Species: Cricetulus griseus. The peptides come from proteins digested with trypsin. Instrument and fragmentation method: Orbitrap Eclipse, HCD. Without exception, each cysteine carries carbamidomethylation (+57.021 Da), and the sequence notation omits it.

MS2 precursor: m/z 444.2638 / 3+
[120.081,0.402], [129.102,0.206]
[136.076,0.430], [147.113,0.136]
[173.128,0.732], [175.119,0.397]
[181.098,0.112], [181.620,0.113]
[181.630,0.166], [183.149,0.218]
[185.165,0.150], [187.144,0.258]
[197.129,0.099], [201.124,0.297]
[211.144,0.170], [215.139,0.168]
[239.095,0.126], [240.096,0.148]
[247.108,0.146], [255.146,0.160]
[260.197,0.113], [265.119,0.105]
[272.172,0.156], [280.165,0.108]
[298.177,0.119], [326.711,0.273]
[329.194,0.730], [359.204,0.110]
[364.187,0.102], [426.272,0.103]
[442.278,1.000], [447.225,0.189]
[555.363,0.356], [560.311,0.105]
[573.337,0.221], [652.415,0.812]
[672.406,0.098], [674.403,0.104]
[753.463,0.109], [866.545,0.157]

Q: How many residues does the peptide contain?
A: It contains 12 residues.

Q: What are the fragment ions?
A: 175.119 y1, 272.172 y2, 329.194 y3, 442.278 y4, 555.363 y5, 652.415 y6, 326.711 y6 2+, 753.463 y7, 866.545 y8, 201.124 b2, 364.187 b3, 255.146 y2-NH3, 447.225 b4-H2O, 560.311 b5-H2O, 173.128 a2, 183.149 int. PL-CO, 187.144 int. TL-CO, 197.129 int. TL-H2O, 211.144 int. PL, 215.139 int. TL, 247.108 int. YT-H2O, 265.119 int. YT, 136.076 imm Y

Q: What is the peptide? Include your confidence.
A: SLYTLTPLLGPR (secure)

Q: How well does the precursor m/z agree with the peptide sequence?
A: Calculated m/z 444.2625 implies an error of +3.0 ppm.